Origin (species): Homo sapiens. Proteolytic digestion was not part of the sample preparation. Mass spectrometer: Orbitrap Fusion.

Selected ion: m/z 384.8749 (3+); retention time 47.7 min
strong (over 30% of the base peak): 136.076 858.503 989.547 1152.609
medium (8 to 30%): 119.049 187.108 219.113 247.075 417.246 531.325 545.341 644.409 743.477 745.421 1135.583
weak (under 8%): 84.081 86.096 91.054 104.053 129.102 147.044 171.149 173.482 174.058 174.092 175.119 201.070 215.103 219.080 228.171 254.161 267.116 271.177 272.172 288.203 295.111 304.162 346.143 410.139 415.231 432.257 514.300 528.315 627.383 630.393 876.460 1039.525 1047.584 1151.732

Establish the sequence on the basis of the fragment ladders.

The neutral mass is 1151.603 Da for the 3+ precursor at m/z 384.8749.

y ions read from the C-terminal end; the starting point is water plus a proton (19.018):
y2 288.203: +269.185 = a mass that would fit L/I + R
y3 417.246: +129.043 = E
y4 545.341: +128.095 = K
y5 644.409: +99.068 = V
y6 743.477: +99.068 = V
y7 858.503: +115.026 = D
y8 989.547: +131.044 = M
The whole peptide (MH+) lies 163.06 above the last y ion, matching Y

The b ions, taken from the N-terminus, build up from a proton (1.007):
b2 295.111: +294.104 = a mass that would fit F + M(+15.99), or M + Y
b3 410.139: +115.028 = D

Result: YMDVVKE[269.185], incomplete where a mass is shown.

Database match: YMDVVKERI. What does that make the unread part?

269.185 = RI (calculated 269.185)
Calculated mass 1151.601 Da; observed 1151.603 Da.

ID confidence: 0.99
Ion assignments: precursor = 1152.609, y8 = 989.547, imm. Y = 136.076, y7 = 858.503, y5 = 644.409, y4 = 545.341, y6 = 743.477, internal MD = 247.075, internal DV-CO = 187.108, y3 = 417.246, a2 = 267.116, imm. M = 104.053, internal MDV = 346.143, imm. K-NH3 = 84.081, y2 = 288.203, b3 = 410.139, internal MD-CO = 219.080, y4-NH3 = 528.315, internal DV = 215.103, y5-NH3 = 627.383, imm. L/I = 86.096, y2-NH3 = 271.177, b2 = 295.111, internal VK = 228.171